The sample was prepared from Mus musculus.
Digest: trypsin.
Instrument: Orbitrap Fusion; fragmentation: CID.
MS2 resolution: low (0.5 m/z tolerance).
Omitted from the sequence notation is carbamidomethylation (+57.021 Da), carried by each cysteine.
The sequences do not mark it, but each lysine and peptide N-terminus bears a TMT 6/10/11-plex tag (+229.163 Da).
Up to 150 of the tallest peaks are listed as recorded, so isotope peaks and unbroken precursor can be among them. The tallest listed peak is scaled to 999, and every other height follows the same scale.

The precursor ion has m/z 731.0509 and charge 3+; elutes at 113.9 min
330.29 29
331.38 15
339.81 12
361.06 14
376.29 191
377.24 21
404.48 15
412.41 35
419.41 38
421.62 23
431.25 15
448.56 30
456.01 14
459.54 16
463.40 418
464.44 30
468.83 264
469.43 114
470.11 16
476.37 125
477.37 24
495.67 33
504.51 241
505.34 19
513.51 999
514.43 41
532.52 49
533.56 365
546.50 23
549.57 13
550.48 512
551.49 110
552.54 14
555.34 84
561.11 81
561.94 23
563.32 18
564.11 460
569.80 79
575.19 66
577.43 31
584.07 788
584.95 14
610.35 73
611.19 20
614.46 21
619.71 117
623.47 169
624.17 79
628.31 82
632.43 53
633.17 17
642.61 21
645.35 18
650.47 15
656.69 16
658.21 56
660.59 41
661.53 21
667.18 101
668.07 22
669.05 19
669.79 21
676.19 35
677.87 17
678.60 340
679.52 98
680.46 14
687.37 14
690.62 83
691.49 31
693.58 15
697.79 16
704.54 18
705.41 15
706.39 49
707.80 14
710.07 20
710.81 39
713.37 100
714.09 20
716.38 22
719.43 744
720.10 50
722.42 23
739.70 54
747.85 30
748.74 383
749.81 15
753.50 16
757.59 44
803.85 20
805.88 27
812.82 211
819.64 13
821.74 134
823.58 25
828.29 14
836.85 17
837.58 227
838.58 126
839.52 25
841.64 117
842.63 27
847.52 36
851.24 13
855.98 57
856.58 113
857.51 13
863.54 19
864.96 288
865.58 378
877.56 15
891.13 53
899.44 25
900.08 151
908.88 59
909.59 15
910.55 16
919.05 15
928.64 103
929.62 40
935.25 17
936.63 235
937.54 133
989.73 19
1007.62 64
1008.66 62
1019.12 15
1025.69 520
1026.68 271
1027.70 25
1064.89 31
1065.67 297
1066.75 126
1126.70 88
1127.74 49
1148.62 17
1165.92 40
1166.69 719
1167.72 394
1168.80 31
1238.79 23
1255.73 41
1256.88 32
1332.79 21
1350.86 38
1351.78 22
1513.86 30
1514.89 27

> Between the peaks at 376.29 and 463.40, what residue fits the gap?
The two peaks differ by 87.11; this matches serine (S), residue mass 87.03.

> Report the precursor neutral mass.
M = (m/z − 1.00728) × 3 = 2190.131 Da.

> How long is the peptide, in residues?
It contains 15 residues.

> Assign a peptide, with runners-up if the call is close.
- SMLEFVETPSYQSSK | 99%

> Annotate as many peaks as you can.
y1 = 376.29, y1+i = 377.24, y2 = 463.40, y2+i = 464.44, b6²⁺ = 468.83, y7-H2O²⁺ = 504.51, y7²⁺ = 513.51, y3-H2O = 532.52, b7²⁺ = 533.56, y3 = 550.48, y3+i = 551.49, y8²⁺ = 564.11, b8²⁺ = 584.07, b9-H2O²⁺ = 623.47, y9²⁺ = 628.31, b9²⁺ = 632.43, y4-H2O = 660.59, b10-H2O²⁺ = 667.18, y4 = 678.60, y4+i = 679.52, b4 = 690.62, b4+i = 691.49, b11-H2O²⁺ = 748.74, b11²⁺ = 757.59, b12²⁺ = 821.74, y5-H2O = 823.58, b5 = 837.58, b5+i = 838.58, y5 = 841.64, y5+i = 842.63, b13²⁺ = 864.96, y6 = 928.64, y6+i = 929.62, b6 = 936.63, b6+i = 937.54, y7-H2O = 1007.62, y7 = 1025.69, y7+i = 1026.68, b7 = 1065.67, b7+i = 1066.75, y8 = 1126.70, y8+i = 1127.74, b8 = 1166.69, b8+i = 1167.72, y9 = 1255.73, y9+i = 1256.88, b10-H2O = 1332.79, b10 = 1350.86, b10+i = 1351.78, b11 = 1513.86, b11+i = 1514.89

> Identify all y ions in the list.
y1, y2, y3, y4, y5, y6, y7, y8 and y9.

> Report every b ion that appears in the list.
b4, b5, b6, b7, b8, b9, b10, b11, b12 and b13.